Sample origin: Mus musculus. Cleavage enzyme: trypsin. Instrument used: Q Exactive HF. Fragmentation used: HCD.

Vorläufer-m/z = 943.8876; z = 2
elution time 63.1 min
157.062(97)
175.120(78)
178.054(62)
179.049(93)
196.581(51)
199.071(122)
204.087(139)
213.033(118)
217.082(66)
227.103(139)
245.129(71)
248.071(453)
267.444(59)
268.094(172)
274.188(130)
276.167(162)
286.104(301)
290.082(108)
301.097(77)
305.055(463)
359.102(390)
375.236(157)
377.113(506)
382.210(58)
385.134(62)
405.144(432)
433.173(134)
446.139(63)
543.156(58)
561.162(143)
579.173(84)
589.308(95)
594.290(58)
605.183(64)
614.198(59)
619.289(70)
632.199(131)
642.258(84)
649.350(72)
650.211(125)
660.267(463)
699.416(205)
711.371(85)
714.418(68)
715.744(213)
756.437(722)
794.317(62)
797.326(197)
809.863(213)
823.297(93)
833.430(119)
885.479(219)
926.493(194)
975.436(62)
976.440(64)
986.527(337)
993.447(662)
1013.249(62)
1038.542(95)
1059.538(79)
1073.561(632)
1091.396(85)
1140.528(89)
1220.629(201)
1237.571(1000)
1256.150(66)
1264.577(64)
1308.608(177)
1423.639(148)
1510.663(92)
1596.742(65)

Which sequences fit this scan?
1. SC[Carbamidomethyl]ESDAPFPVHPGTPEC[Carbamidomethyl], high, 99%

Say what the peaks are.
- y1, 179.05
- int. ES-H2O, 199.07
- int. ES, 217.08
- int. PE, 227.10
- int. PF, 245.13
- b2, 248.07
- y2-H2O, 290.08
- b3-H2O, 359.10
- b3, 377.11
- y3, 405.14
- b4-H2O, 446.14
- b5-H2O, 561.16
- b5, 579.17
- int. PVHPGT, 589.31
- y11++, 619.29
- b6-H2O, 632.20
- y6-H2O, 642.26
- b6, 650.21
- y6, 660.27
- y7, 797.33
- y9-H2O, 975.44
- y9-H2O iso1, 976.44
- y9, 993.45
- y10, 1140.53
- y11, 1237.57
- y12, 1308.61
- y13, 1423.64
- y14, 1510.66